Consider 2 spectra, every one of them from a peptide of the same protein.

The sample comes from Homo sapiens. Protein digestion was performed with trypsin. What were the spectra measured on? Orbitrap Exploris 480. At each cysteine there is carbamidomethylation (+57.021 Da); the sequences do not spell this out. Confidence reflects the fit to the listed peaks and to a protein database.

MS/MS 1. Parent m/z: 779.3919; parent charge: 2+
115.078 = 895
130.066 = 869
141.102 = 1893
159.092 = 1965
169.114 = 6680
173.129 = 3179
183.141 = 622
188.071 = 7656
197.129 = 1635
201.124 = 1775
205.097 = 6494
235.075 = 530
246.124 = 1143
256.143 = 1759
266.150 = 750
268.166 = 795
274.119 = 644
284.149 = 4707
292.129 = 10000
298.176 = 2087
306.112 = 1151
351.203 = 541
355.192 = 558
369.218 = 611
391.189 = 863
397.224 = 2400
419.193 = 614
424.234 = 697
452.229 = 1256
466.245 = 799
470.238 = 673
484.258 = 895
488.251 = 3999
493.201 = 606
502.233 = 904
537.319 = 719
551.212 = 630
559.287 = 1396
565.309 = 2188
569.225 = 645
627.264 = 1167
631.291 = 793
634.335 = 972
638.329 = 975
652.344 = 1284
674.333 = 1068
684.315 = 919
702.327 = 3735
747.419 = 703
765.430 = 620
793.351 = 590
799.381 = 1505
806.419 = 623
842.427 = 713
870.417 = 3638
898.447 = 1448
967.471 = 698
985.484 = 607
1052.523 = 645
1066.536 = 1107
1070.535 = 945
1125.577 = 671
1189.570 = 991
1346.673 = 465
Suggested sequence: SLPAPWLSM[+15.9949]APVSW
Est. probability: 99%
Fragment assignments: 159.092: Imm-W, 173.129: a2, 201.124: b2, 205.097: y1, 266.150: int. PAP, 268.166: int. APV, 274.119: y2-18, 292.129: y2, 298.176: b3, 306.112: int. SM[+15.9949]A, 351.203: b4-18, 397.224: int. PWL, 419.193: int. LSM[+15.9949]A, 452.229: int. PAPW, 470.238: y4-18, 484.258: int. PWLS, 488.251: y4, 559.287: y5, 565.309: int. PAPWL, 631.291: int. PWLSM[+15.9949], 634.335: b6-18, 652.344: b6, 702.327: int. PWLSM[+15.9949]A, 747.419: b7-18, 765.430: b7, 793.351: y7, 1052.523: b10-18, 1070.535: b10, 1125.577: y10-64, 1189.570: y10

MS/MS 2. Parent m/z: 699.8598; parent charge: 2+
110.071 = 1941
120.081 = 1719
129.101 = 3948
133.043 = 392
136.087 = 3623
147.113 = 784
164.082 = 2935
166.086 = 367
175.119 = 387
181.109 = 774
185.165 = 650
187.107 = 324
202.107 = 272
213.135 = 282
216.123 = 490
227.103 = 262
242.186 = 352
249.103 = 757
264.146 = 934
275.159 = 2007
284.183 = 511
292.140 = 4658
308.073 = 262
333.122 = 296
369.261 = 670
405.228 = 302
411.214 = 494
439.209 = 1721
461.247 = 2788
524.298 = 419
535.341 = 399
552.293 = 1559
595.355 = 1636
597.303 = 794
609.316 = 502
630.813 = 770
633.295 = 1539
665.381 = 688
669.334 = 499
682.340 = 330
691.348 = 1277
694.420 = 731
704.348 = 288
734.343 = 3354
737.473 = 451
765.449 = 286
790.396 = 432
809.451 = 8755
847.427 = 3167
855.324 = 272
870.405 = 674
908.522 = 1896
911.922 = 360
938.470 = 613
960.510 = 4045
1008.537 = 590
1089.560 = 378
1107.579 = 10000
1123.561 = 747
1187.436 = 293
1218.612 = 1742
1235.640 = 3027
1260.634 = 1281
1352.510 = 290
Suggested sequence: [+26.0157]-HQFLLTGDTQGR
Est. probability: 85%
Fragment assignments: 110.071: Imm-H, 120.081: Imm-F, 136.087: a1, 164.082: b1, 175.119: y1, 264.146: a2, 292.140: b2, 411.214: a3, 439.209: b3, 461.247: y4, 524.298: a4, 552.293: b4, 609.316: y11-18^2, 633.295: y6, 665.381: b5, 691.348: parent-17^2, 734.343: y7, 847.427: y8, 938.470: b8, 960.510: y9, 1089.560: y10-18, 1107.579: y10, 1218.612: y11-17, 1235.640: y11

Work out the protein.
Alpha-1B-glycoprotein (A1BG, P04217).

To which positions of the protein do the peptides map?
HQFLLTGDTQGR (79-90), SLPAPWLSMAPVSW (115-128).

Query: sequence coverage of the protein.
covered=26; length=495 residues; coverage=5%